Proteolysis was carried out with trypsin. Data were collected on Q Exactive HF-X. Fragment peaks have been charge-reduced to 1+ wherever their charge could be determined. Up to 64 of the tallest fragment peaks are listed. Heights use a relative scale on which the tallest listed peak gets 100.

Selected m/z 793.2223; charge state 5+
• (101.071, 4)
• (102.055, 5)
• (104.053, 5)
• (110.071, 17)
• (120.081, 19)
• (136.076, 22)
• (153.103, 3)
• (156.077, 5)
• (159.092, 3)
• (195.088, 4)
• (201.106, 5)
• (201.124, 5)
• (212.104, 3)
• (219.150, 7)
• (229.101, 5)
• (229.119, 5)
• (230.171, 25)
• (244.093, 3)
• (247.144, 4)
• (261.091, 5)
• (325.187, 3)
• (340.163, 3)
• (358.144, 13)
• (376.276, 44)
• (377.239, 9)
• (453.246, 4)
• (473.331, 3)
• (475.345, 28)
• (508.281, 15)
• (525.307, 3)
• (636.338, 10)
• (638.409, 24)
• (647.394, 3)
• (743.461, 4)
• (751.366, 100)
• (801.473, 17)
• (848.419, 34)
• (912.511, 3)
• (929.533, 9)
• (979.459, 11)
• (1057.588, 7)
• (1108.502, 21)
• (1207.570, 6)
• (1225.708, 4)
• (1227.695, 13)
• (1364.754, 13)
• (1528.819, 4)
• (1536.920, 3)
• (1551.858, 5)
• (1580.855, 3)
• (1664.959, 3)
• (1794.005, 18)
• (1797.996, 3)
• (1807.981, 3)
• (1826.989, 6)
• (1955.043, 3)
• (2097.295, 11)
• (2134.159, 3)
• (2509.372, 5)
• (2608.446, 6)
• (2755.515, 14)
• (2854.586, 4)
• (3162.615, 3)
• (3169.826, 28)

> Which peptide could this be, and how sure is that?
  (+229.16)-FMQDPMEVFVDDETK(+229.16)LTLHGLQQYYVK(+229.16), probability 0.99

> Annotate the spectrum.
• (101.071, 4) [Q immonium]
• (102.055, 5) [E immonium]
• (104.053, 5) [M immonium]
• (110.071, 17) [H immonium]
• (120.081, 19) [F immonium]
• (136.076, 22) [Y immonium]
• (153.103, 3) [n/a]
• (156.077, 5) [n/a]
• (159.092, 3) [n/a]
• (195.088, 4) [int(HG)]
• (201.106, 5) [int(PM-CO)]
• (201.124, 5) [int(EV-CO)]
• (212.104, 3) [n/a]
• (219.150, 7) [int(VF-CO)]
• (229.101, 5) [int(PM)]
• (229.119, 5) [int(EV)]
• (230.171, 25) [intact tag]
• (244.093, 3) [int(QD)]
• (247.144, 4) [int(VF)]
• (261.091, 5) [int(ME)]
• (325.187, 3) [n/a]
• (340.163, 3) [n/a]
• (358.144, 13) [int(PME)]
• (376.276, 44) [y1+]
• (377.239, 9) [b1+]
• (453.246, 4) [n/a]
• (473.331, 3) [n/a]
• (475.345, 28) [y2+]
• (508.281, 15) [b2+]
• (525.307, 3) [n/a]
• (636.338, 10) [b3+]
• (638.409, 24) [y3+]
• (647.394, 3) [n/a]
• (743.461, 4) [n/a]
• (751.366, 100) [b4+]
• (801.473, 17) [y4+]
• (848.419, 34) [b5+]
• (912.511, 3) [y5-NH3+]
• (929.533, 9) [y5+]
• (979.459, 11) [b6+]
• (1057.588, 7) [y6+]
• (1108.502, 21) [b7+]
• (1207.570, 6) [b8+]
• (1225.708, 4) [n/a]
• (1227.695, 13) [y8+]
• (1364.754, 13) [y9+]
• (1528.819, 4) [n/a]
• (1536.920, 3) [n/a]
• (1551.858, 5) [n/a]
• (1580.855, 3) [n/a]
• (1664.959, 3) [n/a]
• (1794.005, 18) [n/a]
• (1797.996, 3) [n/a]
• (1807.981, 3) [n/a]
• (1826.989, 6) [n/a]
• (1955.043, 3) [n/a]
• (2097.295, 11) [n/a]
• (2134.159, 3) [n/a]
• (2509.372, 5) [y17+]
• (2608.446, 6) [y18+]
• (2755.515, 14) [y19+]
• (2854.586, 4) [y20+]
• (3162.615, 3) [n/a]
• (3169.826, 28) [n/a]

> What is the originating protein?
ATP-dependent RNA helicase DDX39A (DDX39A, O00148), residues 241 to 267.

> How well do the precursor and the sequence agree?
Error +3.5 ppm vs. calculated m/z 793.2196.

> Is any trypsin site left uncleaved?
1 in total, after K15.